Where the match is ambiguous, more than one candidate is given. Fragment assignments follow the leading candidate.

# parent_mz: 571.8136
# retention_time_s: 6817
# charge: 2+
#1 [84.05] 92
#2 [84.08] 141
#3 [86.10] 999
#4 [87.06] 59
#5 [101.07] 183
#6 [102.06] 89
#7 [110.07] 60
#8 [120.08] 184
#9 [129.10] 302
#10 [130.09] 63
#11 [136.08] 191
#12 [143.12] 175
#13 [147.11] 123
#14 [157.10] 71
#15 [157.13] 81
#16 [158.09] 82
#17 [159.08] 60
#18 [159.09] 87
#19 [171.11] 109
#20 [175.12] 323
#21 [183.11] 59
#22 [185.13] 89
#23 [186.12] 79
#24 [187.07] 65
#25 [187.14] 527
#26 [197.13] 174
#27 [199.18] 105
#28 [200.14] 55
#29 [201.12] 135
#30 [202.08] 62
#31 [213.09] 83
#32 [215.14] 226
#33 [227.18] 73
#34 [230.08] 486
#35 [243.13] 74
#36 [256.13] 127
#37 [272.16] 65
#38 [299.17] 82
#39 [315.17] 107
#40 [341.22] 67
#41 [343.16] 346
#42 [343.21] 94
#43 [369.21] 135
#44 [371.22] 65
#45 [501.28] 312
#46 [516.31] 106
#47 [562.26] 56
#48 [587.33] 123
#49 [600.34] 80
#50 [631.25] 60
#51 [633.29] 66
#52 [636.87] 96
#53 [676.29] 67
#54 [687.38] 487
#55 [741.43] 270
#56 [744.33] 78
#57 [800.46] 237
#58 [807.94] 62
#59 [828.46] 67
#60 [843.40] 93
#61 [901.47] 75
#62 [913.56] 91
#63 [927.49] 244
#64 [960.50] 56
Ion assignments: immonium L/I (86.10), a1 (87.06), y1-NH3 (158.09), y1 (175.12), a2 (202.08), b2 (230.08), a3 (315.17), b3 (343.16), y5 (501.28), y6 (600.34), y7 (687.38), y8 (800.46)
Proposed peptide: [+57.0215]-GDLISVPAGTR
Reliability: 0.60
Alternatives: GD[+57.0215]LISVPAGTR (0.10)

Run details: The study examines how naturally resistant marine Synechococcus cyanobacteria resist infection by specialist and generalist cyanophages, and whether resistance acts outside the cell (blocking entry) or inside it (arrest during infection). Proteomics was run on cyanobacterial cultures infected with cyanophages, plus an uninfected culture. The sample: organism: Synechococcus; treatment: cyanophage infection. The proteins underwent trypsin digestion. Fragmentation by HCD; spectra measured on Q Exactive.